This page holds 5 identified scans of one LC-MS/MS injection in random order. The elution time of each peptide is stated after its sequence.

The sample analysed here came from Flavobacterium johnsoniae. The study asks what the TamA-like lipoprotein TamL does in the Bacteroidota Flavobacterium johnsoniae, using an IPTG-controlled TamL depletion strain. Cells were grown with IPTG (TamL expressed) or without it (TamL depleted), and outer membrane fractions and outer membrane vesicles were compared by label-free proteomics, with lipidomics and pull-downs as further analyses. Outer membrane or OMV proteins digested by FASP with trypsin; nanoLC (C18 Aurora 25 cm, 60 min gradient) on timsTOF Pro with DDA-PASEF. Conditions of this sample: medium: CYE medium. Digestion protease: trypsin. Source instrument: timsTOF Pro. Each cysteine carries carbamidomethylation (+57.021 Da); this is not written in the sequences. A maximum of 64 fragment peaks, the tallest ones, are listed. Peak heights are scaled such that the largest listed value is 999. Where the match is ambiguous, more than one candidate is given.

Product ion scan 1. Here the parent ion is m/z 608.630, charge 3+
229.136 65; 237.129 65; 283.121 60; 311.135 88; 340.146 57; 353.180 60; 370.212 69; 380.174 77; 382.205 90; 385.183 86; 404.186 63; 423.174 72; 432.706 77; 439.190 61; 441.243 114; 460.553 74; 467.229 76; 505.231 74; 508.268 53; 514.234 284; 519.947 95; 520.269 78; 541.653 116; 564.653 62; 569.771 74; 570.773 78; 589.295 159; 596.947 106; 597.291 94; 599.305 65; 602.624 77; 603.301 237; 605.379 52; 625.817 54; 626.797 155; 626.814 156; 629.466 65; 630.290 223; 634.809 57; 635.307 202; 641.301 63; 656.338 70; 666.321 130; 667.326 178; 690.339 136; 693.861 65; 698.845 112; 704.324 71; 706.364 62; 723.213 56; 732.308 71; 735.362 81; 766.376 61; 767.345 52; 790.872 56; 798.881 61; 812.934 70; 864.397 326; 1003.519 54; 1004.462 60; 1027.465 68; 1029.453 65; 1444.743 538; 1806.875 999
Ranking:
1) QVEAQQIYPHYYER 99%
Annotated peaks:
229.136 65 n/a; 237.129 65 n/a; 283.121 60 n/a; 311.135 88 n/a; 340.146 57 b3-NH3; 353.180 60 n/a; 370.212 69 internal QQI; 380.174 77 n/a; 382.205 90 n/a; 385.183 86 n/a; 404.186 63 n/a; 423.174 72 n/a; 432.706 77 y6(2+); 439.190 61 n/a; 441.243 114 internal AQQI; 460.553 74 n/a; 467.229 76 y3; 505.231 74 y7-H2O(2+); 508.268 53 n/a; 514.234 284 y7(2+); 519.947 95 n/a; 520.269 78 n/a; 541.653 116 n/a; 564.653 62 n/a; 569.771 74 n/a; 570.773 78 y8(2+); 589.295 159 b10-NH3(2+); 596.947 106 n/a; 597.291 94 n/a; 599.305 65 n/a; 602.624 77 precursor-H2O(3+); 603.301 237 n/a; 605.379 52 n/a; 625.817 54 n/a; 626.797 155 n/a; 626.814 156 n/a; 629.466 65 n/a; 630.290 223 y4; 634.809 57 y9(2+); 635.307 202 n/a; 641.301 63 n/a; 656.338 70 n/a; 666.321 130 b6-H2O; 667.326 178 n/a; 690.339 136 n/a; 693.861 65 n/a; 698.845 112 y10(2+); 704.324 71 n/a; 706.364 62 n/a; 723.213 56 n/a; 732.308 71 n/a; 735.362 81 n/a; 766.376 61 n/a; 767.345 52 y5; 790.872 56 n/a; 798.881 61 y12(2+); 812.934 70 n/a; 864.397 326 y6; 1003.519 54 n/a; 1004.462 60 n/a; 1027.465 68 y7; 1029.453 65 n/a; 1444.743 538 n/a; 1806.875 999 n/a
Retention time: 40.0 min

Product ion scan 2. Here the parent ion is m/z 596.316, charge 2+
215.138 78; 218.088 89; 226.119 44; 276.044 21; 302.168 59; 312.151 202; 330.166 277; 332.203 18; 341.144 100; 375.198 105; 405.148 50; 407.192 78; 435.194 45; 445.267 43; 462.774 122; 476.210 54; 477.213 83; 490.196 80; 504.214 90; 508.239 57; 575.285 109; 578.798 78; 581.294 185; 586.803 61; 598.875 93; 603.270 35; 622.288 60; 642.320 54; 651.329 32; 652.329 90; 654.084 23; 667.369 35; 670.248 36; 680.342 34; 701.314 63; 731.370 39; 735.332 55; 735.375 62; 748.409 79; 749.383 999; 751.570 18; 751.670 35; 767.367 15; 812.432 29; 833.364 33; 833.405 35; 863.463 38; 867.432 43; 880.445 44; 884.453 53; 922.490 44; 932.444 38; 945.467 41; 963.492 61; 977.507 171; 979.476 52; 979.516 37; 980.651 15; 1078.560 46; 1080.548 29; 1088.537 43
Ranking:
1) LTDIPAGDYVK 99%
Annotated peaks:
215.138 78 b2; 218.088 89 n/a; 226.119 44 internal PAG; 276.044 21 n/a; 302.168 59 a3; 312.151 202 b3-H2O; 330.166 277 b3; 332.203 18 n/a; 341.144 100 internal PAGD; 375.198 105 y7(2+); 405.148 50 n/a; 407.192 78 n/a; 435.194 45 n/a; 445.267 43 n/a; 462.774 122 n/a; 476.210 54 n/a; 477.213 83 n/a; 490.196 80 n/a; 504.214 90 n/a; 508.239 57 n/a; 575.285 109 n/a; 578.798 78 n/a; 581.294 185 y5; 586.803 61 n/a; 598.875 93 n/a; 603.270 35 n/a; 622.288 60 n/a; 642.320 54 n/a; 651.329 32 n/a; 652.329 90 y6; 654.084 23 n/a; 667.369 35 n/a; 670.248 36 n/a; 680.342 34 n/a; 701.314 63 n/a; 731.370 39 y7-H2O; 735.332 55 n/a; 735.375 62 n/a; 748.409 79 n/a; 749.383 999 y7; 751.570 18 n/a; 751.670 35 n/a; 767.367 15 n/a; 812.432 29 n/a; 833.364 33 n/a; 833.405 35 n/a; 863.463 38 n/a; 867.432 43 n/a; 880.445 44 n/a; 884.453 53 n/a; 922.490 44 n/a; 932.444 38 n/a; 945.467 41 n/a; 963.492 61 n/a; 977.507 171 y9; 979.476 52 n/a; 979.516 37 n/a; 980.651 15 n/a; 1078.560 46 y10; 1080.548 29 n/a; 1088.537 43 n/a
Retention time: 47.3 min

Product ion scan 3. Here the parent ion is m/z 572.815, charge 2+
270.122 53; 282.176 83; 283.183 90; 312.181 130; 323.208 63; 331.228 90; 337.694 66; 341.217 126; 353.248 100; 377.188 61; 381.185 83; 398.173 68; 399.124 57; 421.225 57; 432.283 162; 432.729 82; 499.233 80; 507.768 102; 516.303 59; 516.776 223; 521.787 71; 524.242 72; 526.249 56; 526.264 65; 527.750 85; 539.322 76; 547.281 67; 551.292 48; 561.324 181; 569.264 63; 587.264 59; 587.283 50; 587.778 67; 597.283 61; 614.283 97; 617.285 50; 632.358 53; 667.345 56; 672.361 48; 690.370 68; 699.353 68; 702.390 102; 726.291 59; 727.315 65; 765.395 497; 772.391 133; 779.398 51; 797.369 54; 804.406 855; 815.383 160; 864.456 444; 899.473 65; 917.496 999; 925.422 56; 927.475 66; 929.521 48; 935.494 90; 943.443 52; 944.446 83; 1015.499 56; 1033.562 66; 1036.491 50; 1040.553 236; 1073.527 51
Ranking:
1) NLLNEETLAK 99%
Annotated peaks:
270.122 53 n/a; 282.176 83 n/a; 283.183 90 n/a; 312.181 130 n/a; 323.208 63 b3-H2O; 331.228 90 y3; 337.694 66 n/a; 341.217 126 b3; 353.248 100 n/a; 377.188 61 n/a; 381.185 83 n/a; 398.173 68 n/a; 399.124 57 n/a; 421.225 57 n/a; 432.283 162 y4; 432.729 82 n/a; 499.233 80 n/a; 507.768 102 n/a; 516.303 59 n/a; 516.776 223 n/a; 521.787 71 n/a; 524.242 72 n/a; 526.249 56 n/a; 526.264 65 n/a; 527.750 85 n/a; 539.322 76 n/a; 547.281 67 n/a; 551.292 48 n/a; 561.324 181 y5; 569.264 63 n/a; 587.264 59 n/a; 587.283 50 n/a; 587.778 67 n/a; 597.283 61 n/a; 614.283 97 n/a; 617.285 50 n/a; 632.358 53 n/a; 667.345 56 n/a; 672.361 48 y6-H2O; 690.370 68 y6; 699.353 68 n/a; 702.390 102 n/a; 726.291 59 n/a; 727.315 65 n/a; 765.395 497 n/a; 772.391 133 n/a; 779.398 51 n/a; 797.369 54 b7-NH3; 804.406 855 y7; 815.383 160 n/a; 864.456 444 n/a; 899.473 65 y8-H2O; 917.496 999 y8; 925.422 56 n/a; 927.475 66 b8; 929.521 48 n/a; 935.494 90 n/a; 943.443 52 n/a; 944.446 83 n/a; 1015.499 56 n/a; 1033.562 66 n/a; 1036.491 50 n/a; 1040.553 236 n/a; 1073.527 51 n/a
Retention time: 45.9 min

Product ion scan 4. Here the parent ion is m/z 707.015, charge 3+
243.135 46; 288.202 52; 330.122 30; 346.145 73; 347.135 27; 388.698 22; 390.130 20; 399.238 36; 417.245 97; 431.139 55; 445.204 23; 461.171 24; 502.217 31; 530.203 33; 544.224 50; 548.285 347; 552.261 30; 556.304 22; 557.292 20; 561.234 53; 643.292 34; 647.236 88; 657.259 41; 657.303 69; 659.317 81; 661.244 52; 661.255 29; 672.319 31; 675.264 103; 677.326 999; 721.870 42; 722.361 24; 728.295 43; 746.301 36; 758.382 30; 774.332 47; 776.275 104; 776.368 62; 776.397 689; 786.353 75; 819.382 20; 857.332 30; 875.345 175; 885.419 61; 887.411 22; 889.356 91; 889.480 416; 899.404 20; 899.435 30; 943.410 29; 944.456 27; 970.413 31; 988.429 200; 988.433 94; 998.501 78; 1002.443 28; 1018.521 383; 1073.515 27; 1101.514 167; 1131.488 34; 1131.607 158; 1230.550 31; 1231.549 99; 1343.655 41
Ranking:
1) VDMVDDAELLELVEMEIR 99%
Annotated peaks:
243.135 46 internal EL; 288.202 52 y2; 330.122 30 n/a; 346.145 73 b3; 347.135 27 n/a; 388.698 22 y6(2+); 390.130 20 internal EME; 399.238 36 y3-H2O; 417.245 97 y3; 431.139 55 internal DDAE; 445.204 23 n/a; 461.171 24 internal DMVD; 502.217 31 n/a; 530.203 33 n/a; 544.224 50 n/a; 548.285 347 y4; 552.261 30 n/a; 556.304 22 n/a; 557.292 20 n/a; 561.234 53 n/a; 643.292 34 n/a; 647.236 88 n/a; 657.259 41 b6-H2O; 657.303 69 n/a; 659.317 81 y5-H2O; 661.244 52 n/a; 661.255 29 n/a; 672.319 31 n/a; 675.264 103 b6; 677.326 999 y5; 721.870 42 n/a; 722.361 24 n/a; 728.295 43 b7-H2O; 746.301 36 b7; 758.382 30 y6-H2O; 774.332 47 n/a; 776.275 104 n/a; 776.368 62 n/a; 776.397 689 y6; 786.353 75 n/a; 819.382 20 n/a; 857.332 30 b8-H2O; 875.345 175 b8; 885.419 61 n/a; 887.411 22 n/a; 889.356 91 n/a; 889.480 416 y7; 899.404 20 n/a; 899.435 30 n/a; 943.410 29 n/a; 944.456 27 y16-NH3(2+); 970.413 31 b9-H2O; 988.429 200 b9; 988.433 94 n/a; 998.501 78 n/a; 1002.443 28 n/a; 1018.521 383 y8; 1073.515 27 a10; 1101.514 167 b10; 1131.488 34 n/a; 1131.607 158 y9; 1230.550 31 b11; 1231.549 99 n/a; 1343.655 41 n/a
Retention time: 85.4 min

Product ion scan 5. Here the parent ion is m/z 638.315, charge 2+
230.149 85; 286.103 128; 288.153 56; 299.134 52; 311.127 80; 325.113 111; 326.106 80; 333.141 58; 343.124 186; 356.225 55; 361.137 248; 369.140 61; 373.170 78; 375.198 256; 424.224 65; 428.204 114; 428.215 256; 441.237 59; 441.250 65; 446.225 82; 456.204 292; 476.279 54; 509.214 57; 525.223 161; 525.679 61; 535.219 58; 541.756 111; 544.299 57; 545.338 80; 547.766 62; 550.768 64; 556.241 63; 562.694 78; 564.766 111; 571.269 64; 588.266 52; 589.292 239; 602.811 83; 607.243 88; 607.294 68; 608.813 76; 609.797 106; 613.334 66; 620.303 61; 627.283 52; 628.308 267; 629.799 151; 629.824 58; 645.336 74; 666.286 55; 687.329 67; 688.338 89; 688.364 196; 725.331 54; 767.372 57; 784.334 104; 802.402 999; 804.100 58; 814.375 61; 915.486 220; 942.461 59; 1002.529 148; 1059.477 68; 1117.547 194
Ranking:
1) GTDSINVDVNNK 99%
Annotated peaks:
230.149 85 n/a; 286.103 128 n/a; 288.153 56 n/a; 299.134 52 n/a; 311.127 80 n/a; 325.113 111 n/a; 326.106 80 n/a; 333.141 58 a4; 343.124 186 b4-H2O; 356.225 55 n/a; 361.137 248 b4; 369.140 61 n/a; 373.170 78 n/a; 375.198 256 y3; 424.224 65 n/a; 428.204 114 n/a; 428.215 256 internal NVDV; 441.237 59 n/a; 441.250 65 n/a; 446.225 82 n/a; 456.204 292 b5-H2O; 476.279 54 n/a; 509.214 57 n/a; 525.223 161 n/a; 525.679 61 n/a; 535.219 58 n/a; 541.756 111 n/a; 544.299 57 n/a; 545.338 80 n/a; 547.766 62 n/a; 550.768 64 y10-NH3(2+); 556.241 63 n/a; 562.694 78 n/a; 564.766 111 n/a; 571.269 64 n/a; 588.266 52 b6; 589.292 239 y5; 602.811 83 n/a; 607.243 88 n/a; 607.294 68 n/a; 608.813 76 n/a; 609.797 106 y11(2+); 613.334 66 n/a; 620.303 61 n/a; 627.283 52 n/a; 628.308 267 n/a; 629.799 151 precursor-NH3(2+); 629.824 58 n/a; 645.336 74 n/a; 666.286 55 n/a; 687.329 67 b7; 688.338 89 n/a; 688.364 196 y6; 725.331 54 n/a; 767.372 57 n/a; 784.334 104 n/a; 802.402 999 y7; 804.100 58 n/a; 814.375 61 n/a; 915.486 220 y8; 942.461 59 n/a; 1002.529 148 n/a; 1059.477 68 n/a; 1117.547 194 y10
Retention time: 26.1 min